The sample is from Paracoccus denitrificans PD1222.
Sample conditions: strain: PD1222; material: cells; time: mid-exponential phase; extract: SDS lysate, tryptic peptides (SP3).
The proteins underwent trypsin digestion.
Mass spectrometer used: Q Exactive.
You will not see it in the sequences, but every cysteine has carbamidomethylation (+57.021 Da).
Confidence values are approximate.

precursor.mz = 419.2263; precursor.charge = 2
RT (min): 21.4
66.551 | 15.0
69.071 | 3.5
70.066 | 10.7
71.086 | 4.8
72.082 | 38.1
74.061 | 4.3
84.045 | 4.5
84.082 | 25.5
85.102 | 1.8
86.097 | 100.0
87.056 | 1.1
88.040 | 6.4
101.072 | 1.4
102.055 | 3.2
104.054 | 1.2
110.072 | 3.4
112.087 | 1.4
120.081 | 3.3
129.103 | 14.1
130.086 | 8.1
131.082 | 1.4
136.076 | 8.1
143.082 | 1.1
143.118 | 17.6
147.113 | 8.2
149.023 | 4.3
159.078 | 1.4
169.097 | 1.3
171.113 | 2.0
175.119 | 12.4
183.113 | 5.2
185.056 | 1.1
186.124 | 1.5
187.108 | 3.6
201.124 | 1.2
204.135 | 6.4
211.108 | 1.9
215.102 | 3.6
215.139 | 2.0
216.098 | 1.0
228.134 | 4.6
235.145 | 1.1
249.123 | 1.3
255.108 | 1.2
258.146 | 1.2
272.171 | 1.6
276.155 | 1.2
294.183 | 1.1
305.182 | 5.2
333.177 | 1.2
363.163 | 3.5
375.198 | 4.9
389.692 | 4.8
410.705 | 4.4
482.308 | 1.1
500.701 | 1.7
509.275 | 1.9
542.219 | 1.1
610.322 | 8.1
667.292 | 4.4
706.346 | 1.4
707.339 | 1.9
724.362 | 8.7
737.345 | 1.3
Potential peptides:
#1 INTGFTGK, probability 99%
Formula: C37H60N10O12 | Calculated mass: 836.4392 Da | Precursor mass error: -1.4 ppm | Matched intensity: 53% | Bonds covered: 6 of 7 | Protein's organism: Paracoccus denitrificans | Measured neutral mass: 836.438 Da
Annotated peaks:
66.551 | 15.0 = ?
69.071 | 3.5 = ?
70.066 | 10.7 = ?
71.086 | 4.8 = ?
72.082 | 38.1 = ?
74.061 | 4.3 = imm. T
84.045 | 4.5 = ?
84.082 | 25.5 = imm. K-NH3
85.102 | 1.8 = ?
86.097 | 100.0 = imm. L/I
87.056 | 1.1 = imm. N
88.040 | 6.4 = ?
101.072 | 1.4 = ?
102.055 | 3.2 = ?
104.054 | 1.2 = ?
110.072 | 3.4 = ?
112.087 | 1.4 = ?
120.081 | 3.3 = imm. F
129.103 | 14.1 = y1-H2O+
130.086 | 8.1 = y1-NH3+
131.082 | 1.4 = int. TG-CO
136.076 | 8.1 = ?
143.082 | 1.1 = ?
143.118 | 17.6 = ?
147.113 | 8.2 = y1+
149.023 | 4.3 = ?
159.078 | 1.4 = int. TG
169.097 | 1.3 = ?
171.113 | 2.0 = ?
175.119 | 12.4 = ?
183.113 | 5.2 = ?
185.056 | 1.1 = ?
186.124 | 1.5 = y2-H2O+
187.108 | 3.6 = y2-NH3+
201.124 | 1.2 = ?
204.135 | 6.4 = y2+
211.108 | 1.9 = b2-NH3+
215.102 | 3.6 = ?
215.139 | 2.0 = ?
216.098 | 1.0 = int. NT
228.134 | 4.6 = b2+
235.145 | 1.1 = ?
249.123 | 1.3 = int. FT
255.108 | 1.2 = ?
258.146 | 1.2 = ?
272.171 | 1.6 = ?
276.155 | 1.2 = ?
294.183 | 1.1 = ?
305.182 | 5.2 = y3+
333.177 | 1.2 = ?
363.163 | 3.5 = ?
375.198 | 4.9 = ?
389.692 | 4.8 = ?
410.705 | 4.4 = ?
482.308 | 1.1 = ?
500.701 | 1.7 = ?
509.275 | 1.9 = y5+
542.219 | 1.1 = ?
610.322 | 8.1 = y6+
667.292 | 4.4 = ?
706.346 | 1.4 = y7-H2O+
707.339 | 1.9 = y7-NH3+
724.362 | 8.7 = y7+
737.345 | 1.3 = ?